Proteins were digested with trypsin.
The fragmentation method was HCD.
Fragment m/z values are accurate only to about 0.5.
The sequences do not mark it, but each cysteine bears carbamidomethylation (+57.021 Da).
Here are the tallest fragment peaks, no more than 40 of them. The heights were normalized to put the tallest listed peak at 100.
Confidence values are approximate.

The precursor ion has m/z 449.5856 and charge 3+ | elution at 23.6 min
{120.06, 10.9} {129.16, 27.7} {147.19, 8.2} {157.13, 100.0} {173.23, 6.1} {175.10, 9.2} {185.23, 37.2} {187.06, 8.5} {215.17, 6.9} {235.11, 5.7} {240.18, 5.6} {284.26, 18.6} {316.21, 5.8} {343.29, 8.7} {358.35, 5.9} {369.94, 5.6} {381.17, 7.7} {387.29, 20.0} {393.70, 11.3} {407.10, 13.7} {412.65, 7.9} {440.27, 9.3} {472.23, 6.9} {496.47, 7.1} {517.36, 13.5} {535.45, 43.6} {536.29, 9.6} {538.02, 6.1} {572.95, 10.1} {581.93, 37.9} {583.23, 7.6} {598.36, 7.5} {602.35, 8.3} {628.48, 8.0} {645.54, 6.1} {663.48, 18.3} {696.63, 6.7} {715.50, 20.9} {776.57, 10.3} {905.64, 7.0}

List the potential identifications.
1) ALAGEEIKPGPHK (prob. 99%)

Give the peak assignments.
y(1)	147.19
y(2)	284.26
y(3)	381.17
y(5)	535.45
y(6)	663.48
y(7)	776.57
y(8)	905.64
y(11)++	581.93
b(2)	185.23
b(8)++	407.10
y(1)-H2O	129.16
y(5)-H2O	517.36
y(11)-H2O++	572.95
a(2)	157.13
y(5) M+1	536.29